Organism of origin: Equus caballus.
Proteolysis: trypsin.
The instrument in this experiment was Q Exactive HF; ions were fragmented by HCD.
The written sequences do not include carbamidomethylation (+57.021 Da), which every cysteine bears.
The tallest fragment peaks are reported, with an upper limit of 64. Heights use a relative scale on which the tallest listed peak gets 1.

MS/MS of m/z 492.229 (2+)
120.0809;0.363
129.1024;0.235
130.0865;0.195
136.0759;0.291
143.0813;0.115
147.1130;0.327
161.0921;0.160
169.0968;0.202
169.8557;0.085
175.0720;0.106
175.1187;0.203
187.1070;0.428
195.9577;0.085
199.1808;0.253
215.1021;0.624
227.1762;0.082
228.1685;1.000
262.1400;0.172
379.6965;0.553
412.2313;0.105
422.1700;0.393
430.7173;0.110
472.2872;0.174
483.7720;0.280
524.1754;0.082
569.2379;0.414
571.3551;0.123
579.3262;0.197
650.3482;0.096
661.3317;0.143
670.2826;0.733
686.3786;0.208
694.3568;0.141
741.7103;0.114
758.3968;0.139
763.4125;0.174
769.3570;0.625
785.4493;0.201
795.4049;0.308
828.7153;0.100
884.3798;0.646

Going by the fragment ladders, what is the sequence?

The precursor ion (m/z 492.229, charge 2+) has a neutral mass of 982.443 Da.

y-ion ladder, read starting at the C-terminus, from H2O plus a proton (19.018):
y1 147.1130: +128.0952 = K
y2 262.1400: +115.0270 = D
y3 422.1700: +160.0300 = C(+57.02)
y4 569.2379: +147.0679 = F
y5 670.2826: +101.0447 = T
y6 769.3570: +99.0744 = V
y7 884.3798: +115.0228 = D
Taking the last y ion from MH+ leaves 99.07 = V

Sequence matched: VDVTFCDK (theoretical mass 982.443 Da).

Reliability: near certain, 99%
Assigned peaks: imm. F = 120.08; y1-H2O = 129.10; y1-NH3 = 130.09; y1 = 147.11; a2 = 187.11; b2 = 215.10; y2 = 262.14; y3 = 422.17; y4 = 569.24; y5 = 670.28; y6 = 769.36; y7 = 884.38